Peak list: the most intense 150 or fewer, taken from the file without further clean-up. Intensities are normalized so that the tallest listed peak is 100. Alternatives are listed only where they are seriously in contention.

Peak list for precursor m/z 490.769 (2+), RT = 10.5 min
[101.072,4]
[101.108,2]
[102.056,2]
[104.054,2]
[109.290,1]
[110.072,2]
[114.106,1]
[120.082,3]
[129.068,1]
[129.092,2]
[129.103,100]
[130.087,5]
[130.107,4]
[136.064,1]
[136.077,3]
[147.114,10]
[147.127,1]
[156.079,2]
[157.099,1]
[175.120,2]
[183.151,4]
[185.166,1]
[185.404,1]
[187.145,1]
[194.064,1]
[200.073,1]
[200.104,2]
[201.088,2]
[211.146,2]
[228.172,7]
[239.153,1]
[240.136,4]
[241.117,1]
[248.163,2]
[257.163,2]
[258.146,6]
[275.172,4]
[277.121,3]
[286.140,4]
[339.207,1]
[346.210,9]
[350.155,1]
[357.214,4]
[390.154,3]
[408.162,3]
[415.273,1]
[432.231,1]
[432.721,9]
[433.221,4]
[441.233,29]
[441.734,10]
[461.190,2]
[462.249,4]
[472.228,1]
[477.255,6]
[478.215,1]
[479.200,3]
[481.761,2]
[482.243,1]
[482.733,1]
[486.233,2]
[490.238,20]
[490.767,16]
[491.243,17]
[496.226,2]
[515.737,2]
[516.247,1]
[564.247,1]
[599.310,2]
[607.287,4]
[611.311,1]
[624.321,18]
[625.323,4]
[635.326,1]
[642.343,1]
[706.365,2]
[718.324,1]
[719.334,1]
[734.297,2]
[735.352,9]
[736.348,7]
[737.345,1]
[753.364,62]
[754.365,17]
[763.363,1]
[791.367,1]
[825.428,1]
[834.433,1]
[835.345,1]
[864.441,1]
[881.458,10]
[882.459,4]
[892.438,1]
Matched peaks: y1 at 147.114 | y2 at 275.172 | y3 at 346.210 | y4 at 477.255 | y5 at 624.321 | y6 at 753.364 | y7 at 881.458 | y7 2+ at 441.233 | b2 at 228.172 | b3 at 357.214 | b5 at 635.326 | b6 at 706.365 | y1-H2O at 129.103 | y1-NH3 at 130.087 | y2-H2O at 257.163 | y2-NH3 at 258.146 | y6-H2O at 735.352 | y7-NH3 at 864.441 | y7-H2O 2+ at 432.231 | y7-NH3 2+ at 432.721 | b2-NH3 at 211.146 | b3-H2O at 339.207 | precursor-H2O 2+ at 481.761 | precursor 2+ at 490.767 | internal AQ at 200.104 | internal EF at 277.121 | internal FMA at 350.155 | internal EFM at 408.162 | internal FMAQ at 478.215 | internal EFMA at 479.200 | immonium Q at 101.072 | immonium K at 101.108 | immonium E at 102.056 | immonium M at 104.054 | immonium F at 120.082 | y1-H2O isotope at 130.107 | y7-NH3 2+ isotope at 433.221 | y7 2+ isotope at 441.734 | y5 isotope at 625.323 | y6 isotope at 754.365 | y7 isotope at 882.459
Possible peptides:
- VKEFMAQK | 0.99
Modified residues: none | Formula: C44H73N11O12S | Share of listed intensity explained: 76% | Order taken from the database: none

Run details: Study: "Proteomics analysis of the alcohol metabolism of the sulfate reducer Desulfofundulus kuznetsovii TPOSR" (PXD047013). The analysed material came from Desulfofundulus sp. TPOSR. The digesting enzyme was trypsin. Instrument used: Orbitrap Exploris 480. Fragmentation used: HCD.